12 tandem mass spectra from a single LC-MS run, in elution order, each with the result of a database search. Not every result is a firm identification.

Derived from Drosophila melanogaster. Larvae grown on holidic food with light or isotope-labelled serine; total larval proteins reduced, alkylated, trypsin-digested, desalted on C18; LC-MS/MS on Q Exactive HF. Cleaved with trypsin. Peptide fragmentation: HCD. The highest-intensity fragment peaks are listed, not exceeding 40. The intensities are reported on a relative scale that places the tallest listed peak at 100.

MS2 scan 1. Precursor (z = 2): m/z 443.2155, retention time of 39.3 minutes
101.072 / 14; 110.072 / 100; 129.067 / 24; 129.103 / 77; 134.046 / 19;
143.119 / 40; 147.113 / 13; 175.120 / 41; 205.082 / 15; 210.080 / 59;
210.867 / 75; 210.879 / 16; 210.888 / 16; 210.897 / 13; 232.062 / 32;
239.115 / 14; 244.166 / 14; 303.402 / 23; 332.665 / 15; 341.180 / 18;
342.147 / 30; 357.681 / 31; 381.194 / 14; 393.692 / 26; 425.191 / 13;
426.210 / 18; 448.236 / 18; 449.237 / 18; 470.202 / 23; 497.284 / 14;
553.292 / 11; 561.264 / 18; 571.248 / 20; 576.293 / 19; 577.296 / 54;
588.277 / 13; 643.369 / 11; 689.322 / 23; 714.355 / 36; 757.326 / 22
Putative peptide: KWTHAGAD
ID confidence: firm
Ion assignments:
H immonium: 110.072
y5: 470.202
y7: 757.326
y6: 571.248
y1: 134.046
b6^2+: 341.180
y2: 205.082
b6-NH3^2+: 332.665
b4: 553.292

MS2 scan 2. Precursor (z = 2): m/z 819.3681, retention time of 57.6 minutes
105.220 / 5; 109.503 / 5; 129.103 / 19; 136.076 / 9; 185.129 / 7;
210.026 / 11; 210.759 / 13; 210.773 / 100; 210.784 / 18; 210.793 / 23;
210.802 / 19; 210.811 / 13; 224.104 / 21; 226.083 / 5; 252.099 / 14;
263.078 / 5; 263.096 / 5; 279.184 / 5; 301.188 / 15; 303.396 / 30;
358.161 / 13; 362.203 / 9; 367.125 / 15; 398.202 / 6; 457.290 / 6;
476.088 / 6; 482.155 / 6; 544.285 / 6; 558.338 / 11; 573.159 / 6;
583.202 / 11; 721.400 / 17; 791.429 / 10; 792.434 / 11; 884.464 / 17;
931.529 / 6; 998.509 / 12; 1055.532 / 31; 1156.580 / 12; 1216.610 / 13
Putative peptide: D[-18.0106]GPDDTGNYYTRPGK
ID confidence: tentative
Alternative assignments: DGPD[-18.0106]DTGNYYTRPGK - speculative; DGPDD[-18.0106]TGNYYTRPGK - speculative
These differ only in where the modification sits.
Ion assignments (first sequence):
y9: 1055.532
a3: 224.104
y1-H2O: 129.103
y6: 721.400
y7: 884.464
y3: 301.188
b4: 367.125
b3: 252.099
y8: 998.509
y10: 1156.580
y5: 558.338
b6: 583.202
Y immonium: 136.076
b5: 482.155
y4: 457.290

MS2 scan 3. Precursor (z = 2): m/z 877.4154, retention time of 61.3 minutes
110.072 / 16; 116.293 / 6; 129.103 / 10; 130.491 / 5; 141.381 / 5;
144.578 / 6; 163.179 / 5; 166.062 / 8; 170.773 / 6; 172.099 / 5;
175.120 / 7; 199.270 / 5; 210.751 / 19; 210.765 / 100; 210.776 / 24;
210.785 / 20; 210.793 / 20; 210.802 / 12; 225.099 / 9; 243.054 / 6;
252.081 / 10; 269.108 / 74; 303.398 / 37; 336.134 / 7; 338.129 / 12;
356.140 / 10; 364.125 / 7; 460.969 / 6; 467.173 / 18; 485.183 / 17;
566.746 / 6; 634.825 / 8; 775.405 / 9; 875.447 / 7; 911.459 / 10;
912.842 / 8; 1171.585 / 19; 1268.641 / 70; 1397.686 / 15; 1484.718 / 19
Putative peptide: MHSEPPAQYESAHLR via the M+1 peak
ID confidence: good
Ion assignments:
b2: 269.108
y11: 1268.641
y10: 1171.585
y13: 1484.718
b4-H2O: 467.173
b4: 485.183
H immonium: 110.072
y12: 1397.686
b3-H2O: 338.129
b3: 356.140
internal-HS: 225.099
y11^2+: 634.825
y1: 175.120
y7: 875.447

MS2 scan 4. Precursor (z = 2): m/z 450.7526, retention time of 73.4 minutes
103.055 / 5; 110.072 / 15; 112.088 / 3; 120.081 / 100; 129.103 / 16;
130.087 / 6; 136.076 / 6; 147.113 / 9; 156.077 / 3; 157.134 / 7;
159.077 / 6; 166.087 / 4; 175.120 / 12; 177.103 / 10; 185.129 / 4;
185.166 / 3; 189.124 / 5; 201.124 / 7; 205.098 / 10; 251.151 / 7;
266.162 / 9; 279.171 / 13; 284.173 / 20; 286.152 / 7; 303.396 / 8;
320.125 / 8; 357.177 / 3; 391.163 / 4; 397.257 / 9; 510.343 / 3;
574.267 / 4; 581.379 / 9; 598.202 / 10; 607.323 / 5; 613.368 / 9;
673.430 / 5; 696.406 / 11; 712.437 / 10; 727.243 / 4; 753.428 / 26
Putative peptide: FGDAIIHK
ID confidence: firm
Ion assignments:
F immonium: 120.081
y7: 753.428
y2: 284.173
y1-H2O: 129.103
H immonium: 110.072
y6: 696.406
a2: 177.103
b2: 205.098
y5: 581.379
y3: 397.257
y1: 147.113
y2-H2O: 266.162
b3: 320.125
internal-AI-CO: 157.134
internal-IH: 251.151
y1-NH3: 130.087
internal-AI: 185.129
b4: 391.163
y4: 510.343
internal-GDAI: 357.177

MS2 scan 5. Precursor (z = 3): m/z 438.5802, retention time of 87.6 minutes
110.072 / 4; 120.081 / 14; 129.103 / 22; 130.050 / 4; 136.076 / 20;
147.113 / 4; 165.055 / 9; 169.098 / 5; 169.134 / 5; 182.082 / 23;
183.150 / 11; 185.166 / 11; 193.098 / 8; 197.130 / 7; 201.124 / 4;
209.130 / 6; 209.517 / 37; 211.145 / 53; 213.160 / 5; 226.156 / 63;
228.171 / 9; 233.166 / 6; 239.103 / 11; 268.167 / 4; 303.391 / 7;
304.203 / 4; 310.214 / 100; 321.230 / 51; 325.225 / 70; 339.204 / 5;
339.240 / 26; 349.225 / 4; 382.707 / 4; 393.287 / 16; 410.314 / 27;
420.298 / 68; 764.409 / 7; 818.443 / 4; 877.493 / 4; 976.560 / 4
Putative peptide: KNLDHGVLVVGY
ID confidence: good
Ion assignments:
y1: 182.082
Y immonium: 136.076
y2: 239.103
b7: 764.409
b3-NH3: 339.204
b9: 976.560
b7^2+: 382.707
H immonium: 110.072
b8: 877.493

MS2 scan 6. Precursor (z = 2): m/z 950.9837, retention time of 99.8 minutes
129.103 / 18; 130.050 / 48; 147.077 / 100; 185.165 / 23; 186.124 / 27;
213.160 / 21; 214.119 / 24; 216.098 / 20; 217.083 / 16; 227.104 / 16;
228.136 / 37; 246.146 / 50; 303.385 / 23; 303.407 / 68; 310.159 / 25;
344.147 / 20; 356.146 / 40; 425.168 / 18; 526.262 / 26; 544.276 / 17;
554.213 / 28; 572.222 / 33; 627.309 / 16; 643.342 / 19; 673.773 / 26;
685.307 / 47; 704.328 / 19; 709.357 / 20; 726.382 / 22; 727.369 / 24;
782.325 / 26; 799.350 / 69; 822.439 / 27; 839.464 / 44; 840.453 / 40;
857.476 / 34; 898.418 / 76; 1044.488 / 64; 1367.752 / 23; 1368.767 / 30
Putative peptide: VITNNTTLPEESELNVQ
ID confidence: good
Ion assignments:
y1: 147.077
y9: 1044.488
y2: 246.146
y1-NH3: 130.050
internal-PEESEL: 685.307
b8-H2O: 839.464
b8-NH3: 840.453
internal-PEE: 356.146
y2-H2O: 228.136
b8: 857.476
internal-PEESE: 572.222
b7-NH3: 727.369
a2: 185.165
b7-H2O: 726.382
b2: 213.160
b6: 643.342

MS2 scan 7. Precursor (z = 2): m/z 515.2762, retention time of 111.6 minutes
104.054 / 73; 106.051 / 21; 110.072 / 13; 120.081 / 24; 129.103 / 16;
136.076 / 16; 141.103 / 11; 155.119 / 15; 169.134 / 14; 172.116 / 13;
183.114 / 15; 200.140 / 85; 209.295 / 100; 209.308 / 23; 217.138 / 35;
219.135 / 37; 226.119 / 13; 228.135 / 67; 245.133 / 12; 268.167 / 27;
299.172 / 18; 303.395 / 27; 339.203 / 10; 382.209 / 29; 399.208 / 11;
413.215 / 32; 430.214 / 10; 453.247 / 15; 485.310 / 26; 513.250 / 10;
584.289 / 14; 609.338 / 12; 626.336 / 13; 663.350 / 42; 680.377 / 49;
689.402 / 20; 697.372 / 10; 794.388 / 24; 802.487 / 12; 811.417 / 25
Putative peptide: NIANPVAMIS
ID confidence: firm
Ion assignments:
a2: 200.140
M immonium: 104.054
b2: 228.135
b7: 680.377
b7-NH3: 663.350
y2: 219.135
internal-MI-CO: 217.138
b4: 413.215
internal-ANPV: 382.209
internal-PVA: 268.167
b8: 811.417
b8-NH3: 794.388
y1: 106.051
b3: 299.172
internal-MI: 245.133
b6: 609.338
internal-PVAM: 399.208

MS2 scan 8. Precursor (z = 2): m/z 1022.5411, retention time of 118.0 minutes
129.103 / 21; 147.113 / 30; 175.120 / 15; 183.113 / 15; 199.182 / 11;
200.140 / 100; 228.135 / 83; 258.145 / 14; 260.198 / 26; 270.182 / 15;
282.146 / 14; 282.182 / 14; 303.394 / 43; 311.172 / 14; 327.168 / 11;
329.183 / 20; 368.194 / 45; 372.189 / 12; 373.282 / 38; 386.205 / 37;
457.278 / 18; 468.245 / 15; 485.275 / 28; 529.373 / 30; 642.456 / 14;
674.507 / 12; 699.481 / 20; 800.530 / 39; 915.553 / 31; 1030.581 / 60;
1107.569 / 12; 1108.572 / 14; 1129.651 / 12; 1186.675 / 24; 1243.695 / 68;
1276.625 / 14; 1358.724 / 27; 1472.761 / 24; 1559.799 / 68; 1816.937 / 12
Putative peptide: NITGVSNN[+0.9840]GGVDDTGLGVLIK
ID confidence: firm
Ion assignments:
a2: 200.140
b2: 228.135
y13: 1243.695
y16: 1559.799
y10: 1030.581
b4-H2O: 368.194
y8: 800.530
y3: 373.282
b4: 386.205
y9: 915.553
y5: 529.373
y1: 147.113
b5: 485.275
y14: 1358.724
y2: 260.198
y15: 1472.761
y12: 1186.675
y1-H2O: 129.103
y7: 699.481
b3: 329.183
a5: 457.278
internal-LGV: 270.182
b5-NH3: 468.245
b3-H2O: 311.172
y6: 642.456
internal-TGV: 258.145
y11: 1129.651
y19: 1816.937

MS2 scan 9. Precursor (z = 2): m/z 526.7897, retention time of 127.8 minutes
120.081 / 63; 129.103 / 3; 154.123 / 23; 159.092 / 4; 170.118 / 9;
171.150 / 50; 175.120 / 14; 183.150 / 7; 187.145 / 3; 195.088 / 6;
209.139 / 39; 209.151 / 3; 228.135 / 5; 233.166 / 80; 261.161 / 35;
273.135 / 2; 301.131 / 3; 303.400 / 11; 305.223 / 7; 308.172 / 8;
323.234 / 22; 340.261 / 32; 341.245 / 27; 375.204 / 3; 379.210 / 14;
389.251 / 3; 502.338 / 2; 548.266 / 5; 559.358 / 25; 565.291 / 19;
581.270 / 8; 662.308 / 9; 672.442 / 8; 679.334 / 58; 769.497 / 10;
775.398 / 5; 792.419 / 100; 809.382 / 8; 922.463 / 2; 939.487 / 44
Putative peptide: IFINWGFR
ID confidence: firm
Ion assignments:
y6: 792.419
a2: 233.166
F immonium: 120.081
y5: 679.334
y7: 939.487
b2: 261.161
y4: 565.291
y3: 379.210
y1: 175.120
y5-NH3: 662.308
y4-NH3: 548.266
y6-NH3: 775.398
internal-IN: 228.135
W immonium: 159.092
internal-FIN: 375.204
internal-NW: 301.131
internal-NW-CO: 273.135
y7-NH3: 922.463

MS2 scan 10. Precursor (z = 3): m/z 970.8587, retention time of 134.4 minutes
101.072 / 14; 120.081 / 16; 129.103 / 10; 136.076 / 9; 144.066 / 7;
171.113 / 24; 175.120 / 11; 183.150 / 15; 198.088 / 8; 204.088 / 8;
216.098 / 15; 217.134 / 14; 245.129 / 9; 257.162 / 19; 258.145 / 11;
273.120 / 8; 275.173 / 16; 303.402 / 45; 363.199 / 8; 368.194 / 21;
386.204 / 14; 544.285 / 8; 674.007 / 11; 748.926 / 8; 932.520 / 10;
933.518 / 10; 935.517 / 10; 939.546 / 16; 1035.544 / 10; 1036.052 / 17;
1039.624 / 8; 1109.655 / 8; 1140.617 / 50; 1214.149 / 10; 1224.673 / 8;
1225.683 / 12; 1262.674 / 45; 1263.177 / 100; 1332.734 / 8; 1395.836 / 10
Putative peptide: LGSQPFPITVVC[+57.0215]DNIREPNNLGSIIR via the M+1 peak
ID confidence: good
Ion assignments:
y22^2+ isotope: 1263.177
y20^2+: 1140.617
y22^2+: 1262.674
b2: 171.113
b4-H2O: 368.194
y18^2+ isotope: 1036.052
F immonium: 120.081
b4: 386.204
Q immonium: 101.072
y1: 175.120
b3: 258.145
y21^2+: 1214.149
y18^2+: 1035.544
internal-GSQ: 273.120

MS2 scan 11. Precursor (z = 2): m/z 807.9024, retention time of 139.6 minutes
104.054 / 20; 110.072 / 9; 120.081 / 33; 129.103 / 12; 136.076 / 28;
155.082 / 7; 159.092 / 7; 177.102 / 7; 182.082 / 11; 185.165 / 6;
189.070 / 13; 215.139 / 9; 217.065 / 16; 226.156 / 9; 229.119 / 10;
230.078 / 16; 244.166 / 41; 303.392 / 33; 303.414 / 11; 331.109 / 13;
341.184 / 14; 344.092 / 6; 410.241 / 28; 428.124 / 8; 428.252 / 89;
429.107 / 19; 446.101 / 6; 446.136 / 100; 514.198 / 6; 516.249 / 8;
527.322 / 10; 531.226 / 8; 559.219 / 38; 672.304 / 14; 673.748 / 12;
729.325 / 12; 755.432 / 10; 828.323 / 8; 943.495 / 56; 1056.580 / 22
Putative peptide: [+27.9949]-GMNDLLGMDLVPSPK
ID confidence: good
Ion assignments:
b4: 446.136
y4: 428.252
y9: 943.495
y2: 244.166
b5: 559.219
y4-H2O: 410.241
y10: 1056.580
M immonium: 104.054
b4-NH3: 429.107
internal-ND: 230.078
b2: 217.065
b6: 672.304
a2: 189.070
b3: 331.109
b7: 729.325
y1-H2O: 129.103
y5: 527.322
y7: 755.432
internal-DL: 229.119
y2-H2O: 226.156
a5: 531.226
b4-H2O: 428.124

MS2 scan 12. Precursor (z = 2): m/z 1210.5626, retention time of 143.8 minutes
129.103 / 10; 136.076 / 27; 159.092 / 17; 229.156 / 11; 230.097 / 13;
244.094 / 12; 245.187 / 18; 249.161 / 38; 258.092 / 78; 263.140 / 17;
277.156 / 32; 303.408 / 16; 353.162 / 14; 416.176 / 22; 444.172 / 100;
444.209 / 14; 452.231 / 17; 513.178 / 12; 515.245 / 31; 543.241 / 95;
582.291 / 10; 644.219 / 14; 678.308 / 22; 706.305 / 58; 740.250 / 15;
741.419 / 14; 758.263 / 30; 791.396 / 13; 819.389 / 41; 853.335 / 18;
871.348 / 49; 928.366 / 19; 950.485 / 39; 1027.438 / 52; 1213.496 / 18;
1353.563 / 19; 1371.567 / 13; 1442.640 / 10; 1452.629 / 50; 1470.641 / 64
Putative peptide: EMHDMNIGVGEGTVPC[+57.0215]WVYLL
ID confidence: firm
Ion assignments:
internal-PC[+57.0215]W: 444.172
internal-VPC[+57.0215]W: 543.241
internal-PC[+57.0215]: 258.092
b14: 1470.641
internal-PC[+57.0215]WVY: 706.305
b9: 1027.438
b14-H2O: 1452.629
b7: 871.348
internal-PC[+57.0215]WVYL: 819.389
y7: 950.485
internal-YL-CO: 249.161
internal-YL: 277.156
b6: 758.263
Y immonium: 136.076
b8: 928.366
b13-H2O: 1353.563
y2: 245.187
b7-H2O: 853.335
b11: 1213.496
W immonium: 159.092
internal-VY: 263.140
b6-H2O: 740.250
b5: 644.219
internal-PC[+57.0215]-CO: 230.097
b13: 1371.567
b4: 513.178
internal-GEG: 244.094
a14: 1442.640